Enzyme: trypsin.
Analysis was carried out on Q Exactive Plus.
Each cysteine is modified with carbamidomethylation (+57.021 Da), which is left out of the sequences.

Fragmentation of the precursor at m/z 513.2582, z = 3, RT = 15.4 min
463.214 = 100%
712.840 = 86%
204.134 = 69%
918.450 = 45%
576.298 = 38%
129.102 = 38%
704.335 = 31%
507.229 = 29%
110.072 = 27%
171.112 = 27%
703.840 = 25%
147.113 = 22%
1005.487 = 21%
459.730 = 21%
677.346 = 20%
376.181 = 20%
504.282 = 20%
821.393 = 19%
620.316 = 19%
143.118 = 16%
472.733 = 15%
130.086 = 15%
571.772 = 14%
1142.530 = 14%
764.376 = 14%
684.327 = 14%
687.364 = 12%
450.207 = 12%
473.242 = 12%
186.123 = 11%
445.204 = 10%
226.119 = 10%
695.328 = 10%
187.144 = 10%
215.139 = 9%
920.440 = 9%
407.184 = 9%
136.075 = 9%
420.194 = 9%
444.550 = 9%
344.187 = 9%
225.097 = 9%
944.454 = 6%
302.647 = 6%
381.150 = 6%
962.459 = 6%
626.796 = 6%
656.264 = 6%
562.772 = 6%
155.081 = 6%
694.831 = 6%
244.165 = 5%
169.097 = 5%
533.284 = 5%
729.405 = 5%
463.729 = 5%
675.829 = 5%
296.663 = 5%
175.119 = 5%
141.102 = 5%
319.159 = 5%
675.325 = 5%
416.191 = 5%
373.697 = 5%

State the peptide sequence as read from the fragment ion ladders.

The precursor sits at m/z 513.2582 with charge 3+, so the neutral mass is 1536.753 Da.

y series, read from the C-terminus, starting from water plus a proton (19.018):
y1 147.113: +128.095 = K
y2 204.134: +57.021 = G
y3 319.159: +115.025 = D
y4 376.181: +57.022 = G
y5 463.214: +87.033 = S
y6 576.298: +113.084 = L/I
y7 677.346: +101.048 = T
y8 764.376: +87.030 = S
y9 821.393: +57.017 = G
y10 918.450: +97.057 = P
y11 1005.487: +87.037 = S
y12 1142.530: +137.043 = H
Going from the last y ion to the whole peptide (MH+): 395.23 = a gap of unknown composition

With a proton (1.007) as the starting point, the b ladder from the N-terminus reads:
b2 171.112: +170.105 = maybe A + V, or G + L/I; order not shown
b? 533.284: +362.172 = a gap of unknown composition
b? 620.316: +87.032 = S
b? 962.459: +342.143 = a gap of unknown composition

Joining the ladders at b 171.112 and y 1142.530: 225.13 = maybe P + Q; order not shown

Reading, N- to C-terminus: <170.105><225.13>HSPGSTLSGDGK (unresolved stretches are given as masses). Any L could be I.

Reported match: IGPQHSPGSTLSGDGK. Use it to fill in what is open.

The gap of 170.105 is IG, calculated 170.106.
The gap of 225.13 is PQ, calculated 225.111.
Peptide mass: 1536.753 Da (calculated).

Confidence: very high, 99%
Interpreted peaks: 110.072 = immonium H; 129.102 = y1-H2O; 130.086 = y1-NH3; 143.118 = a2; 147.113 = y1; 155.081 = internal GP; 171.112 = b2; 186.123 = y2-H2O; 187.144 = internal TL-CO; 204.134 = y2; 215.139 = internal TL; 225.097 = internal HS; 226.119 = internal PQ; 319.159 = y3; 376.181 = y4; 445.204 = y5-H2O; 450.207 = internal PQHS; 459.730 = y10++; 463.214 = y5; 472.733 = b10-H2O++; 533.284 = b5; 562.772 = y12-H2O++; 571.772 = y12++; 576.298 = y6; 620.316 = b6; 626.796 = y13-H2O++; 675.325 = y14-H2O++; 675.829 = y14-H2O++ M+1; 677.346 = y7; 684.327 = y14++; 703.840 = y15-H2O++; 704.335 = y15-NH3++; 712.840 = y15++; 764.376 = y8; 821.393 = y9; 918.450 = y10; 944.454 = b10-H2O; 962.459 = b10; 1005.487 = y11; 1142.530 = y12